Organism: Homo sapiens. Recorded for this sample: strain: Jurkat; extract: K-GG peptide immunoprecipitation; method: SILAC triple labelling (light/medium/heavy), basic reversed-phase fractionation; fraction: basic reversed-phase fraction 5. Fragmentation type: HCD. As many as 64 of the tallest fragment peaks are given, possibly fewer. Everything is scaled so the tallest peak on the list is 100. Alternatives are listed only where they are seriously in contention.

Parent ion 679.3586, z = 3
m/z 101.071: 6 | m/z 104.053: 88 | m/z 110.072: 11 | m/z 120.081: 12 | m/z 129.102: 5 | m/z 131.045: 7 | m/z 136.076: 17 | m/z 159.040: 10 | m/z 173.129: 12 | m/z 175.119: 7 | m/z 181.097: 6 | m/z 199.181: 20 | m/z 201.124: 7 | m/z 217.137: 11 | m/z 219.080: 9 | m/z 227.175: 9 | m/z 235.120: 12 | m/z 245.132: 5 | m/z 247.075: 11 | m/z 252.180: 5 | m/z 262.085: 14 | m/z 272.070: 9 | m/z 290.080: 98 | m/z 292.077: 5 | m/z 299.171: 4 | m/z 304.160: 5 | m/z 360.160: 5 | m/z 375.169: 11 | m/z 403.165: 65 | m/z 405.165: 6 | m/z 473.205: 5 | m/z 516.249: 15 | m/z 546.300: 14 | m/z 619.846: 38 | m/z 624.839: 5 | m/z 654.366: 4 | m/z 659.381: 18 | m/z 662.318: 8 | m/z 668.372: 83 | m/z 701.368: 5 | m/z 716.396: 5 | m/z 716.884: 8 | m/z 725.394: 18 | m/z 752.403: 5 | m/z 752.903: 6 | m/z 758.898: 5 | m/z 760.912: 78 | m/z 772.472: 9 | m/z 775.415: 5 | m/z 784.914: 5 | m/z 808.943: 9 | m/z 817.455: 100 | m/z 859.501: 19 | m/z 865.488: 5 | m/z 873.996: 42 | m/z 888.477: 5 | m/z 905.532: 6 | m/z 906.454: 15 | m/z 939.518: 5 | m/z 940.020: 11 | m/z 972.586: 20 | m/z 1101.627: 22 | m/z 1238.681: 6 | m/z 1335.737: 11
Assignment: (carb)-DMLLANPHELSLLKERN - secure
Formula: C87H146N26O28S | Bond coverage: 13 of 16 | Protein's organism: Homo sapiens | Observed mass: 2035.054 Da
Labelled peaks:
104.053 immonium M
110.072 immonium H
131.045 a1
159.040 b1
173.129 internal LS-CO
199.181 internal LL-CO
201.124 internal LS
217.137 internal ML-CO
227.175 internal LL
235.120 internal PH
245.132 internal ML
262.085 a2
272.070 b2-H2O
290.080 b2
299.171 internal LAN
375.169 a3
403.165 b3
516.249 b4
546.300 y4
619.846 y10 2+
659.381 y5
668.372 y11 2+
716.396 y12-H2O 2+
716.884 y12-NH3 2+
725.394 y12 2+
752.403 y13-NH3 2+
752.903 y13-NH3 2+ isotope
760.912 y13 2+
772.472 y6
808.943 y14-NH3 2+
817.455 y14 2+
859.501 y7
865.488 y15-NH3 2+
873.996 y15 2+
939.518 y16 2+
940.020 y16 2+ isotope
972.586 y8
1101.627 y9
1238.681 y10
1335.737 y11